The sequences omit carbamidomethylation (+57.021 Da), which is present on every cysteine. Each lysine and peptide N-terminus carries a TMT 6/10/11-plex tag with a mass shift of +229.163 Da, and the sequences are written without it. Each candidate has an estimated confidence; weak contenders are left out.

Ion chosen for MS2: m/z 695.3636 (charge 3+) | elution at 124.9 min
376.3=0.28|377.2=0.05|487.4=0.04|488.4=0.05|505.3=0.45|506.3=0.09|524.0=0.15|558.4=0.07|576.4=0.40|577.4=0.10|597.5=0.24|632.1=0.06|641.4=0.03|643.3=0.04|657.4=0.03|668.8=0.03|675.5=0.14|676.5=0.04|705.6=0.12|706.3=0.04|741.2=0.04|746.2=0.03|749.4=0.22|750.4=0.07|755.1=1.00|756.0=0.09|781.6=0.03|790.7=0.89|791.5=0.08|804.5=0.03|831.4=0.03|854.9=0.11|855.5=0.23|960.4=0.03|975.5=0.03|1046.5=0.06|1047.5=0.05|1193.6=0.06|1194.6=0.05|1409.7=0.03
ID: EGFWPEAFSEVAEK
Confidence: firm, 99%
Alternative assignments: nothing close
Molecular formula: C92[13C]8H144N18[15N]2O28
Theoretical neutral mass: 2083.0668 Da
Precursor error: +1.0 ppm
Matched intensity: 85%
Protein match: Probable RNA-binding protein EIF1AD (EIF1AD, Q8N9N8)
Organism: Homo sapiens
Observed mass: 2083.069 Da
Order not shown by the fragments: E1-W4, P5-E6
Peak assignments:
376.3=0.28 y1|377.2=0.05 y1 iso1|487.4=0.04 y2-H2O|488.4=0.05 ?|505.3=0.45 y2|506.3=0.09 y2 iso1|524.0=0.15 b7 2+|558.4=0.07 y3-H2O|576.4=0.40 y3|577.4=0.10 y3 iso1|597.5=0.24 b8 2+|632.1=0.06 ?|641.4=0.03 ?|643.3=0.04 ?|657.4=0.03 y4-H2O|668.8=0.03 ?|675.5=0.14 y4|676.5=0.04 y4 iso1|705.6=0.12 b10 2+|706.3=0.04 ?|741.2=0.04 ?|746.2=0.03 ?|749.4=0.22 b4|750.4=0.07 b4 iso1|755.1=1.00 b11 2+|756.0=0.09 ?|781.6=0.03 ?|790.7=0.89 b12 2+|791.5=0.08 ?|804.5=0.03 y5|831.4=0.03 ?|854.9=0.11 b13 2+|855.5=0.23 ?|960.4=0.03 ?|975.5=0.03 b6|1046.5=0.06 b7|1047.5=0.05 ?|1193.6=0.06 b8|1194.6=0.05 b8 iso1|1409.7=0.03 b10

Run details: Species of origin: Homo sapiens. Sample details: fraction: 5. Proteins were cut into peptides with trypsin. Acquisition: CID on Orbitrap Fusion Lumos. Expect fragment mass errors of up to 0.5 m/z.